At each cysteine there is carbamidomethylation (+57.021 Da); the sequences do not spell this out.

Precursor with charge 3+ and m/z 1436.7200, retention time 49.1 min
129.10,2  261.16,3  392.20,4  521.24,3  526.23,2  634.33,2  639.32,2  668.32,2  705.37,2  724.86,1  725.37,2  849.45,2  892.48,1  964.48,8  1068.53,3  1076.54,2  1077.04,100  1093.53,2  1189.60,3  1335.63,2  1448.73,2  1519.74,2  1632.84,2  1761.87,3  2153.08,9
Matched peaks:
- 1077.04: y18-NH3++
- 2153.08: y18-NH3+
- 392.20: y3+
- 1189.60: y10+
- 521.24: y4+
- 261.16: y2+
- 634.33: y5+
- 705.37: y6+
- 1076.54: y18-H2O++
- 129.10: y1-H2O+
- 892.48: y15++
Peptide candidates:
  (+42.01)-EACTAYVDFMISVARLIRQEERLPIDENQLALEMNK (prob. 0.60)

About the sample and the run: Species sampled: Homo sapiens. Protease used: trypsin. The peptide ions were fragmented by HCD.